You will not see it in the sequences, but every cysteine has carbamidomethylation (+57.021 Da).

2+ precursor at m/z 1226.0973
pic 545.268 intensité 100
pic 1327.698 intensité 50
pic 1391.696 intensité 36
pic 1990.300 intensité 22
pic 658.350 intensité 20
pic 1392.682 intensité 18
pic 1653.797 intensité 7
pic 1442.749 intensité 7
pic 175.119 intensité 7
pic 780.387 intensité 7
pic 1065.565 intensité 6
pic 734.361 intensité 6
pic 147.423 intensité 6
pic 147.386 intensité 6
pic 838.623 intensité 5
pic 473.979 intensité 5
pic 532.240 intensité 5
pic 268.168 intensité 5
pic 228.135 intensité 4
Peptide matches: {"EAIEQNLFDPATGM[+15.9949]FIIPGTDR": "60%", "something unlisted": "40%"}
Measured neutral mass: 2450.180 Da
Annotated peaks: 175.119 [y1] | 228.135 [int NL] | 268.168 [int IPG] | 545.268 [y5] | 658.350 [y6] | 780.387 [b7-H2O] | 1327.698 [y13-CH4SO] | 1391.696 [y13] | 1653.797 [y15]

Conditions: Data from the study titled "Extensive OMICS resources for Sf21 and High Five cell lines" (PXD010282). Organisms in this study: Spodoptera frugiperda and Trichoplusia ni. Recorded for this sample: strain: High Five; material: cells; extract: tryptic peptides, high pH reversed-phase prefractionated; method: MaxQuant Andromeda peak list, HCD FTMS. Digestion protease: trypsin. The software merged each recognised isotope cluster into one peak at charge 1.